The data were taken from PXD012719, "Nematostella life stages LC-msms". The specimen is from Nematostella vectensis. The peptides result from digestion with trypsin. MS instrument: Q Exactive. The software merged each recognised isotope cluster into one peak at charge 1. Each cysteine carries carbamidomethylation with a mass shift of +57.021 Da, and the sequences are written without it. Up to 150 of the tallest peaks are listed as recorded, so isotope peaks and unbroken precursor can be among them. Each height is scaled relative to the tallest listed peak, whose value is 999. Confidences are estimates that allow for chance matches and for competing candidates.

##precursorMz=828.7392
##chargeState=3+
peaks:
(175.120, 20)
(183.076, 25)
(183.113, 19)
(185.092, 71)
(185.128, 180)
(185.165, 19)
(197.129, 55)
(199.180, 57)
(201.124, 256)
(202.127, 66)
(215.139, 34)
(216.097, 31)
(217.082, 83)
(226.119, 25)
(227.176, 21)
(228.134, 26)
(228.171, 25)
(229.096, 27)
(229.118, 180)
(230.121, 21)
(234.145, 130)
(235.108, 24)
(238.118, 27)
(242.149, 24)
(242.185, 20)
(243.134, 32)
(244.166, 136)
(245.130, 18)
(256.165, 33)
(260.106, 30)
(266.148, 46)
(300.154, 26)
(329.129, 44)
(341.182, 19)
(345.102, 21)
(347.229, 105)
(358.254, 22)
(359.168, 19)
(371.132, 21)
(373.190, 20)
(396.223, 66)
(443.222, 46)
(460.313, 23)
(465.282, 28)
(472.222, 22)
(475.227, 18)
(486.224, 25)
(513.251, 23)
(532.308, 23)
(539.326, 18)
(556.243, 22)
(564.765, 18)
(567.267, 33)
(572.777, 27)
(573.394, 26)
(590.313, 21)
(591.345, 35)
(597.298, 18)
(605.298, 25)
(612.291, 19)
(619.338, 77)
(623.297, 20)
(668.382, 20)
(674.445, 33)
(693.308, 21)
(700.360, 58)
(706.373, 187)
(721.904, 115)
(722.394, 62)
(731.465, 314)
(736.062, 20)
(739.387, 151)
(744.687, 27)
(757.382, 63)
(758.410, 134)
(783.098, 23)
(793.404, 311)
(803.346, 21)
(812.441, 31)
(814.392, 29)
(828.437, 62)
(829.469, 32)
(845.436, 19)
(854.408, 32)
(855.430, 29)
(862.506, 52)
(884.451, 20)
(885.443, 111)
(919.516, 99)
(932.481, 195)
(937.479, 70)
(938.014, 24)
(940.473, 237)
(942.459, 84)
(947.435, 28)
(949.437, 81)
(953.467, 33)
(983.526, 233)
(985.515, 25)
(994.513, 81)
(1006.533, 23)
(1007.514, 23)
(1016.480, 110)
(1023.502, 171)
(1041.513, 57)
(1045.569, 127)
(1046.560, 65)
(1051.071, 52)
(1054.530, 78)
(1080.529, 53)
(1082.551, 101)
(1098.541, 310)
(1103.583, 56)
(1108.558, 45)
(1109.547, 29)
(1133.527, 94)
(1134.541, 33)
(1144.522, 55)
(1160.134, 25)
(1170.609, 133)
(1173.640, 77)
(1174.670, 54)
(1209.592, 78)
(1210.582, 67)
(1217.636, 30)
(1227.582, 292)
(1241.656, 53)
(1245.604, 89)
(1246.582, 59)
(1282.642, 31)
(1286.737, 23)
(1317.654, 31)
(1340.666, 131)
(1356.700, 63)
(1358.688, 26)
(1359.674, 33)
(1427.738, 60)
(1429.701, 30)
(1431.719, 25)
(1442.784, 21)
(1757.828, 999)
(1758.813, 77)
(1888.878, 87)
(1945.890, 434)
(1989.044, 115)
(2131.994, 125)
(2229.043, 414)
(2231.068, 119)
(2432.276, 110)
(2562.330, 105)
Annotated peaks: 175.120 (y1), 185.128 (b2), 228.171 (a3), 256.165 (b3), 329.129 (int. PCA), 341.182 (int. PSVG), 472.222 (int. PSVGM), 513.251 (int. PCAAL), 539.326 (b6), 623.297 (y9^2), 739.387 (y5), 854.408 (y6), 937.479 (b18^2), 953.467 (y7), 1227.582 (y9-18), 1245.604 (y9), 1340.666 (y10-18), 1358.688 (y10), 1429.701 (y11), 1757.828 (y14), 1888.878 (y15), 1945.890 (y16), 2131.994 (y18), 2229.043 (y19)
Assignment: IAAPSVGMPCAALYEVDKSWYR (99%)
Molecular formula: C112H170N28O32S2
Theoretical neutral mass: 2483.1977 Da
Error: -0.8 ppm
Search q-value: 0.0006
Protein: Tudor domain-containing protein (NEMVEDRAFT_v1g245679, A7SJJ0)
Measured neutral mass: 2483.196 Da
Residues the ladder does not order: I1-A2, S5-V6, P9-A11, Y14-E15, S19-Y21